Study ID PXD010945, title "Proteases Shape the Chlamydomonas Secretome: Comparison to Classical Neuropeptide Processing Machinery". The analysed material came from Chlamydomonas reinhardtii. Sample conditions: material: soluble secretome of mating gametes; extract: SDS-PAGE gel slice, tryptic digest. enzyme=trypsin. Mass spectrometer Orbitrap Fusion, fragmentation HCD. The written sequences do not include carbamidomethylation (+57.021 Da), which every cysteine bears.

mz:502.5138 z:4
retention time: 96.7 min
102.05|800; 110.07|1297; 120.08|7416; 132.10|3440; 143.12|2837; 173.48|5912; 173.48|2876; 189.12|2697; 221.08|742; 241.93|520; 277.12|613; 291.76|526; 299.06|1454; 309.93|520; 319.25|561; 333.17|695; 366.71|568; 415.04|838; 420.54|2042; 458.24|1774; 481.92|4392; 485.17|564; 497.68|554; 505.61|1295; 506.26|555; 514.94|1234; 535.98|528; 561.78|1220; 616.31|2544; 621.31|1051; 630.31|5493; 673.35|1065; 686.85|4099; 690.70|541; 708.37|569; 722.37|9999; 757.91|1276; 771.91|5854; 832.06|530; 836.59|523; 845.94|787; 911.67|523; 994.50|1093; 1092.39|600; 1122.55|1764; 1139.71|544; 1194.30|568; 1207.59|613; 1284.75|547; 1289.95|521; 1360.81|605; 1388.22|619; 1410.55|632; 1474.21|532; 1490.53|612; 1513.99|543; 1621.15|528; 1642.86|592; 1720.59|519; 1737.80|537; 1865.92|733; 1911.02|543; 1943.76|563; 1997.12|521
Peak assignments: 132.10 = y1, 189.12 = y2, 333.17 = b5(2+), 994.50 = b8, 1122.55 = b9, 561.78 = b9(2+), 630.31 = b10(2+), 420.54 = b10(3+), 686.85 = b11(2+), 458.24 = b11(3+), 722.37 = b12(2+), 481.92 = b12(3+), 771.91 = b13(2+), 514.94 = b13(3+), 621.31 = b10-H2O(2+), 277.12 = internal FE, 102.05 = immonium E, 110.07 = immonium H, 120.08 = immonium F
Top hit: IRHEETLDQHLAVFEGL
P(correct): 99%
Also possible: -
Mods: none
Formula: C89H139N25O28
Calculated monoisotopic mass: 2006.0221 Da
Bond coverage: 9 of 16
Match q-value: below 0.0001
Protein: diaminopimelate decarboxylase (CHLRE_01g050100v5, A8HNC0)
Residues: 457-473
Species: Chlamydomonas reinhardtii
Precursor neutral mass: 2006.026 Da